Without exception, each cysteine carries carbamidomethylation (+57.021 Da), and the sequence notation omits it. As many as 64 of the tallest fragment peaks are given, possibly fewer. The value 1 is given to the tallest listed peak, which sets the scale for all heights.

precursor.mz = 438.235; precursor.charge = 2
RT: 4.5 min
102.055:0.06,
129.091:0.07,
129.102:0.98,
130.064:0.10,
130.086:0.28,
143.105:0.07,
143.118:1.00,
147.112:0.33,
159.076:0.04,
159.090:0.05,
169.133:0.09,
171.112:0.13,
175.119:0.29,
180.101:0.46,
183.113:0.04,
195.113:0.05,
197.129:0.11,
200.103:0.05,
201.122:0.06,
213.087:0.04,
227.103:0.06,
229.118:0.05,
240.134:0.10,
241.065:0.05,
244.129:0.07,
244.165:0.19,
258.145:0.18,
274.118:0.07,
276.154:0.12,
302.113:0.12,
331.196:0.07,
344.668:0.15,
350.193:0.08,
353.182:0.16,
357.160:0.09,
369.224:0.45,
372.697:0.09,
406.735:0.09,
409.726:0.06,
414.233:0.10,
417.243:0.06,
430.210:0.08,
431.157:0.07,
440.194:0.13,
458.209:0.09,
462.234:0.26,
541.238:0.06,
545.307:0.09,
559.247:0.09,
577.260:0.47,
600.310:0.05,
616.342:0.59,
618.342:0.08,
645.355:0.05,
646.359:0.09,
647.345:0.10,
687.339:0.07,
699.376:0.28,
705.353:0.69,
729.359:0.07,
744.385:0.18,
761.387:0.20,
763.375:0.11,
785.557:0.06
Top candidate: GLKDWEK
ID confidence: 99%
Alternatives: -
Modifications: none; Share of listed intensity explained: 54%; Cleavages seen: 6 of 6; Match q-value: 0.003; Residues whose order the peaks leave open: none
Labelled peaks: 143.118 a2 | 129.102 y1-H2O | 705.353 y5 | 577.260 y4 | 147.112 y1 | 130.086 y1-NH3 | 462.234 y3 | 258.145 y2-H2O | 353.182 y5^2+ | 344.668 y5-NH3^2+ | 171.112 b2 | 302.113 internal DW | 276.154 y2 | 414.233 b4 | 559.247 y4-H2O | 430.210 internal KDW | 274.118 internal DW-CO | 431.157 internal DWE | 687.339 y5-H2O | 244.129 internal KD | 729.359 b6 | 102.055 immonium E | 409.726 y6^2+ | 600.310 b5 | 159.090 immonium W

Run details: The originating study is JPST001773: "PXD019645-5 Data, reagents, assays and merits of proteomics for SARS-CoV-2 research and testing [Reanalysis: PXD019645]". Digestion protease: trypsin. The mass spectrometer was Orbitrap Fusion Lumos.